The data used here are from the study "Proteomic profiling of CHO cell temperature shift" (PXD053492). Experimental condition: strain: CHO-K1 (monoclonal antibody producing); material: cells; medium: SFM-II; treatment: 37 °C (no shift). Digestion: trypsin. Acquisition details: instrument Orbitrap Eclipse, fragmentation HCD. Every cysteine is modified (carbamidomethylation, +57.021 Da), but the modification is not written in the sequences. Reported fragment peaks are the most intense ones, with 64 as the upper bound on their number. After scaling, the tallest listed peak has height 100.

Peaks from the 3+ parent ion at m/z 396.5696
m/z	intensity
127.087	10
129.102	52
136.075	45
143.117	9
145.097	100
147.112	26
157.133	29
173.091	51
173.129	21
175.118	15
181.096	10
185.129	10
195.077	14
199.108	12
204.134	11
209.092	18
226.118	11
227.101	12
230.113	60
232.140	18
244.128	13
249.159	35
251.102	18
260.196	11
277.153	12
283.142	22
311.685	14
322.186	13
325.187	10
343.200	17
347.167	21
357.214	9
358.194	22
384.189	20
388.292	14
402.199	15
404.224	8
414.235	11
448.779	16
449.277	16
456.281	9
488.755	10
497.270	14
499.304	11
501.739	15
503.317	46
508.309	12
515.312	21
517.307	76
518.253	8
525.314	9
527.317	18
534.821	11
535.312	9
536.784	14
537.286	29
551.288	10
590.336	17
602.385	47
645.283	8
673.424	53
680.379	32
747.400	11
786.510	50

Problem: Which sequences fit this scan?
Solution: TATQLAVDKIK
Est. probability: 0.99
Close rivals: none

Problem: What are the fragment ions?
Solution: [(147.11, "y1"), (260.20, "y2"), (388.29, "y3"), (503.32, "y4"), (602.39, "y5"), (673.42, "y6"), (786.51, "y7"), (508.31, "y9(2+)"), (173.09, "b2"), (402.20, "b4"), (129.10, "y1-H2O"), (448.78, "y8-H2O(2+)"), (449.28, "y8-NH3(2+)"), (499.30, "y9-H2O(2+)"), (534.82, "y10-H2O(2+)"), (535.31, "y10-NH3(2+)"), (384.19, "b4-H2O"), (497.27, "b5-H2O"), (145.10, "a2"), (357.21, "int. DKI"), (414.24, "int. ATQL"), (456.28, "int. VDKI")]

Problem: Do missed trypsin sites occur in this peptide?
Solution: Yes, 1: after K9.